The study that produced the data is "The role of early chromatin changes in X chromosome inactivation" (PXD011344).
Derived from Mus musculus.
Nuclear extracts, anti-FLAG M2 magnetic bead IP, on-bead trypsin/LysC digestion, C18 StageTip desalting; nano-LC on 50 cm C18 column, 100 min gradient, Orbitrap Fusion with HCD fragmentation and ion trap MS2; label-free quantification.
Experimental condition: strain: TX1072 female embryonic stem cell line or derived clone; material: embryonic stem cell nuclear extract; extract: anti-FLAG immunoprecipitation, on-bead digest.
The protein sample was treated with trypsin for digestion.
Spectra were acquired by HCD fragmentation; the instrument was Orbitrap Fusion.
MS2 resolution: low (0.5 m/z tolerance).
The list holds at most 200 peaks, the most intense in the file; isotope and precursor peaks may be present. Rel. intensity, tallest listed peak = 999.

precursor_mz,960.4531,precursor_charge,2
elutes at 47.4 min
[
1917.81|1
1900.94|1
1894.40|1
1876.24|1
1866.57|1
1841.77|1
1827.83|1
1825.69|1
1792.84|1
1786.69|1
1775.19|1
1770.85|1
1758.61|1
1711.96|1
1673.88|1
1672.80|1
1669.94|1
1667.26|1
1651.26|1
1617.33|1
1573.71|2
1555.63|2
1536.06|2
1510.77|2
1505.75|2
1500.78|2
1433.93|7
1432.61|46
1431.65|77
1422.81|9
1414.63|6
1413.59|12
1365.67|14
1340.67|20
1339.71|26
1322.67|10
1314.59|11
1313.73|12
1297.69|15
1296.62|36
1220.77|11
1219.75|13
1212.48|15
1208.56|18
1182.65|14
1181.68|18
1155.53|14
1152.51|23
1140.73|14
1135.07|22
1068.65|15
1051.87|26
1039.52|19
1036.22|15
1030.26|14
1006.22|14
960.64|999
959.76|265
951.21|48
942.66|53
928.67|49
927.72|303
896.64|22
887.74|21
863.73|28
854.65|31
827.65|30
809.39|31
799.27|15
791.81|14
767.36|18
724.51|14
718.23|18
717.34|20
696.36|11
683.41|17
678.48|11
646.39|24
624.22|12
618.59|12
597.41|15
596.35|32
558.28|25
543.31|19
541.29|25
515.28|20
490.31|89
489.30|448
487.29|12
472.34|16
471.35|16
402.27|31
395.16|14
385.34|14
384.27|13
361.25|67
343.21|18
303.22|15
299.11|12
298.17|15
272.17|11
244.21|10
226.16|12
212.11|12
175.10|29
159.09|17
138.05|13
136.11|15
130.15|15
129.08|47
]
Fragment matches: 303.22 is y2 +RK, 489.30 is y3 +W, 624.22 is y4 +C(diox), 402.27 is b4, 515.28 is b5 +I, 646.39 is b6 +M, 809.39 is b7 +Y, 1068.65 is b10 +TGT, 1181.68 is b11 +L, 1296.62 is b12 +D, 1431.65 is b13 +C(diox), 129.08 is y1-H2O, 471.35 is y3-H2O, 384.27 is b4-H2O, 1413.59 is b13-H2O, 487.29 is a5, 951.21 is precursor-H2O 2+, 136.11 is Imm-Y, 159.09 is Imm-W, 490.31 is y3 iso1, 1182.65 is b11 iso1, 1297.69 is b12 iso1, 1432.61 is b13 iso1
Interpretation: KGTDIMYTGTLDC(diox)WRK
Reliability: 0.85
Other candidates: something unlisted (confidence 0.15)
Modifications: dioxidation on C13
Elemental formula: C82H130N22O27S2
Theoretical neutral mass: 1918.8917 Da
Error: -0.0 ppm
Share of listed intensity explained: 29%
Protein: ADP/ATP translocase 2 (Slc25a5, P51881)
Position in protein: 245-260
Species: Mus musculus
Observed mass: 1918.892 Da